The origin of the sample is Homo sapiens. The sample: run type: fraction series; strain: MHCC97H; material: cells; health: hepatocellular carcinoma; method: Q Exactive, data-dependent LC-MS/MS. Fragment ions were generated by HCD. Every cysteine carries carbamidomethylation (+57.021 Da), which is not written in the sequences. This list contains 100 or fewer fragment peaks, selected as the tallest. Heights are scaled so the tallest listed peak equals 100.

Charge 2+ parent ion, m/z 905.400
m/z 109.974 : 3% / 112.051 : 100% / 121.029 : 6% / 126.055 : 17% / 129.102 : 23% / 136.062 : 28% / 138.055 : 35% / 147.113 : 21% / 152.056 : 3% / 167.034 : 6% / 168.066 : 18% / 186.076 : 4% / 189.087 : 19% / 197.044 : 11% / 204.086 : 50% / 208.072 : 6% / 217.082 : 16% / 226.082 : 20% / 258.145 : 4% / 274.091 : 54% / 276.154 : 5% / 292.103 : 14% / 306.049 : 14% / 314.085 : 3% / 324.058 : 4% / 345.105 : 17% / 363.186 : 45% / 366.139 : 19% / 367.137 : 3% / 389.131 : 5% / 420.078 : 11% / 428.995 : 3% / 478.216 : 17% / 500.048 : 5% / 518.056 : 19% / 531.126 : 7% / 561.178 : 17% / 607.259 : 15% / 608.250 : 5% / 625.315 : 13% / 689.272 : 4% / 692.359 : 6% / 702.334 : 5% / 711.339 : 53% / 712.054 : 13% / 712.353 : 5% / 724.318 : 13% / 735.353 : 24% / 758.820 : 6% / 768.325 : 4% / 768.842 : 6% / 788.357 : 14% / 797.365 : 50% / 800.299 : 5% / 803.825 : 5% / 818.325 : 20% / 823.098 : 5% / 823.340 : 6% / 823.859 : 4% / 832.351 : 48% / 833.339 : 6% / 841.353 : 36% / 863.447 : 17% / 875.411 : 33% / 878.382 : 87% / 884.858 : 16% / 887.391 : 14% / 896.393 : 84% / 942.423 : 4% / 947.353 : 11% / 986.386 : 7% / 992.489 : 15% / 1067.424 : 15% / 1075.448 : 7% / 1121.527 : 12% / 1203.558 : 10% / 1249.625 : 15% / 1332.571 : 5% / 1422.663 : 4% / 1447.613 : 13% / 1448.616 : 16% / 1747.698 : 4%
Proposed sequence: SEGDGDKEEKKEDSEK (secure)
Chemical formula: C71H116N20O35
Monoisotopic mass: 1808.7912 Da
Bonds covered: 13 of 15
Taxon: Homo sapiens
Precursor neutral mass: 1808.785 Da
Order taken from the database: S1-E2, G5-D6
Peaks accounted for: parent-H2O^2+ = 896.393 | y12^2+ = 711.339 | y14^2+ = 797.365 | b15^2+ = 832.351 | y3 = 363.186 | y6 = 735.353 | y1-H2O = 129.102 | y1 = 147.113 | b8 = 818.325 | a2 = 189.087 | b6 = 561.178 | int GDGD = 345.105 | y7 = 863.447 | y4 = 478.216 | b2 = 217.082 | b13 isotope = 1448.616 | y5 = 607.259 | y8 = 992.489 | y10 = 1249.625 | y14-H2O^2+ = 788.357 | b13 = 1447.613 | b13^2+ = 724.318 | y10^2+ = 625.315 | y9 = 1121.527 | b9 = 947.353 | b11 = 1203.558 | b10 = 1075.448 | b15-H2O^2+ = 823.340 | b14-H2O^2+ = 758.820 | y13^2+ = 768.842 | b8-H2O = 800.299 | b4 = 389.131 | y12-H2O^2+ = 702.334 | y2 = 276.154 | b12 = 1332.571 | y2-H2O = 258.145 | b7 = 689.272